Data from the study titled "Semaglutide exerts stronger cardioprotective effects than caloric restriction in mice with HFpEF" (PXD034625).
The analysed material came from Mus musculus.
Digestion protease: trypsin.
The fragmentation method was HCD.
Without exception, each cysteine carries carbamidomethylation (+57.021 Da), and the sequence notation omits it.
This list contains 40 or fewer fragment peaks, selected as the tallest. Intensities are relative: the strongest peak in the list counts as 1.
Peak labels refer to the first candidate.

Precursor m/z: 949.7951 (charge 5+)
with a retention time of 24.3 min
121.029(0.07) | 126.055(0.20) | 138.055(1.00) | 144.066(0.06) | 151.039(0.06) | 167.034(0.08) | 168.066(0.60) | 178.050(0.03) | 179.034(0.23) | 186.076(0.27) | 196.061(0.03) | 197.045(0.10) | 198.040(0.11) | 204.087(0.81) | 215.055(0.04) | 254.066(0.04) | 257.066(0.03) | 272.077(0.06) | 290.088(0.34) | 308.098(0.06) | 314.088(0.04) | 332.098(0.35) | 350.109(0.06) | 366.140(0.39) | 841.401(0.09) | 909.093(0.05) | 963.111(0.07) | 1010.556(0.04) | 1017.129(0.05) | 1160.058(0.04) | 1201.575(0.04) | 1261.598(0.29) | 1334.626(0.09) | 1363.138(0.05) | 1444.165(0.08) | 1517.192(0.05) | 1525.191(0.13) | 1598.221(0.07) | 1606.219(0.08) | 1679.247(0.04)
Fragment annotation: nothing assigned
Candidate sequences: no confident match
Observed mass: 4743.939 Da